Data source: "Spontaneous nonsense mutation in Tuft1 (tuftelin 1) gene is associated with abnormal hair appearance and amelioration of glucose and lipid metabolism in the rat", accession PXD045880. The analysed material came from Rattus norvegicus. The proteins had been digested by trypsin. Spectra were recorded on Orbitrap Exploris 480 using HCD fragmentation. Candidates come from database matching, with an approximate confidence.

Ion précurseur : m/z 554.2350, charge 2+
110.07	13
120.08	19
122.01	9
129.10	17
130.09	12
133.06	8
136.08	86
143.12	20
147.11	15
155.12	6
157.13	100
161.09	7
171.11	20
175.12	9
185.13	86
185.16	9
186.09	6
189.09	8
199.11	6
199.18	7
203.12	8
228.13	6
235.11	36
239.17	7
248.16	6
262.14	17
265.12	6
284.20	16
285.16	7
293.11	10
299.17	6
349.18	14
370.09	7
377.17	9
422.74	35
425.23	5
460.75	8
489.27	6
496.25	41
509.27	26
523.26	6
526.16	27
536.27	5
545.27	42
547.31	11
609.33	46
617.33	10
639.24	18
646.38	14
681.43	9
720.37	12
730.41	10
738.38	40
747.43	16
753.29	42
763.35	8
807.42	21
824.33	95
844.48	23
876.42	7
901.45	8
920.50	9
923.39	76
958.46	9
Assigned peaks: 175.12 [y1], 349.18 [y3], 496.25 [y4], 609.33 [y5], 738.38 [y6], 958.46 [y8], 370.09 [b3], 720.37 [y6-H2O], 122.01 [a1], 120.08 [imm(F)], 136.08 [imm(Y)]
Ranking:
- C[Methylthio]GYELFSSR - 0.99
Modifications: methylthio (MMTS) blocking on C1; Intensity explained: 22%; Backbone bonds with an ion: 6 of 8; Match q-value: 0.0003; Precursor neutral mass: 1106.455 Da; Residues the ladder does not order: G2-Y3